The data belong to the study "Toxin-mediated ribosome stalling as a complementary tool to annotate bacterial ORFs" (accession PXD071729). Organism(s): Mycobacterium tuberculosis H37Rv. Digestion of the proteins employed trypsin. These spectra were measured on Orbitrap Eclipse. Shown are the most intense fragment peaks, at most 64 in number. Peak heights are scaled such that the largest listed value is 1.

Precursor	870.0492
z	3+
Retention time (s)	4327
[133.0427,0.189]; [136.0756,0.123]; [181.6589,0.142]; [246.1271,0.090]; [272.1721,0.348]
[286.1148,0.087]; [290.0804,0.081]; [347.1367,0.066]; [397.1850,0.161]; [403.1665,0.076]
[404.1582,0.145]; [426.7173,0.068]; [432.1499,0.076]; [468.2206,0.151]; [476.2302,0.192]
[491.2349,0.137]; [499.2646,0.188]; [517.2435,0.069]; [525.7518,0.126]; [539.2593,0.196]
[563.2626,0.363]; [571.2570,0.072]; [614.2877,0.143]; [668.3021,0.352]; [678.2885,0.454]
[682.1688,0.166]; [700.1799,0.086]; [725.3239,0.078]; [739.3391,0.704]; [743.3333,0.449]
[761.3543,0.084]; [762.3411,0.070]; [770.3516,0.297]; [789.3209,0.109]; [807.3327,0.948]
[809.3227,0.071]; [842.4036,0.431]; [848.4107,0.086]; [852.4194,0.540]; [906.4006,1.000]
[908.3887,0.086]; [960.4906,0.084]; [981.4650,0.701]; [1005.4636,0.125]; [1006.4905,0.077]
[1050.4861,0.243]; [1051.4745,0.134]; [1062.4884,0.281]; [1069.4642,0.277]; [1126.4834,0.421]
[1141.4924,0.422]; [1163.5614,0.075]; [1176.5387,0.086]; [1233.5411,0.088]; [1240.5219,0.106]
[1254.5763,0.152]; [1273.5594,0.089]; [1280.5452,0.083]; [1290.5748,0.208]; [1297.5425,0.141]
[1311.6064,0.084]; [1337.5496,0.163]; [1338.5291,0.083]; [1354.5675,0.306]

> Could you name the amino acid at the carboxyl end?
R (arginine).

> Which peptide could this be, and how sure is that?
{"STAHAAEALEC(cam)LGGNGYVEDSGM(ox)PR": "confident, 99%"}

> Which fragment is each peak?
imm(C(cam)) 133.0427, imm(Y) 136.0756, y2 272.1721, int(GGNG) 286.1148, int(EC(cam)) 290.0804, b4 397.1850, int(LEC(cam)) 403.1665, b9++ 426.7173, b5 468.2206, y4 476.2302, b10++ 491.2349, y5-CH4SO 499.2646, b6 539.2593, y5 563.2626, b11++ 571.2570, y6-CH4SO 614.2877, b7 668.3021, y6 678.2885, y14-H2O++ 725.3239, b8 739.3391, y7-CH4SO 743.3333, b16++ 770.3516, y7-H2O 789.3209, y7 807.3327, y8-CH4SO 842.4036, b9 852.4194, y8 906.4006, b10 981.4650, y9-CH4SO 1005.4636, y10-CH4SO 1062.4884, y9 1069.4642, y10 1126.4834, b11 1141.4924, y11 1240.5219, b12 1254.5763, y13-CH4SO 1290.5748, y12 1297.5425, b13 1311.6064, y13-NH3 1337.5496, y13 1354.5675

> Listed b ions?
b4, b5, b6, b7, b8, b9, b10, b11, b12, b13 and b16.

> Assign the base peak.
At m/z 906.4006 the ion is y8, which denotes the last 8 residues (VEDSGMPR), charge 1+.

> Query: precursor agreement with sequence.
That is an error of -2.8 ppm, since the calculated m/z is 870.0516.